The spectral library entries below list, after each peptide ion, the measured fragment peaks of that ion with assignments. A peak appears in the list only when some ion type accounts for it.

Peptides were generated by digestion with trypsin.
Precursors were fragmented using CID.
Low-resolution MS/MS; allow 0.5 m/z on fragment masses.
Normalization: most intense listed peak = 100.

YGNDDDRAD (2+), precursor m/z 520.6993
221.09 : 5 <b2>
335.05 : 4 <b3>
361.19 : 7 <y3>
410.75 : 8 <y7(2+)>
439.21 : 4 <y8(2+)>
450.11 : 12 <b4>
454.19 : 11 <b8(2+)>
458.25 : 3 <y4-H2O>
476.20 : 30 <y4>
477.25 : 3 <y4 iso1>
511.88 : 100 <prec-H2O(2+)>
565.28 : 8 <b5>
591.28 : 21 <y5>
592.35 : 4 <y5 iso1>
706.35 : 18 <y6>
819.21 : 3 <b7-NH3>
820.38 : 29 <y7>
821.51 : 5 <y7 iso1>
836.29 : 3 <b7>
877.36 : 16 <y8>
878.32 : 3 <y8 iso1>
890.44 : 4 <b8-NH3>
Assignment confidence: 99%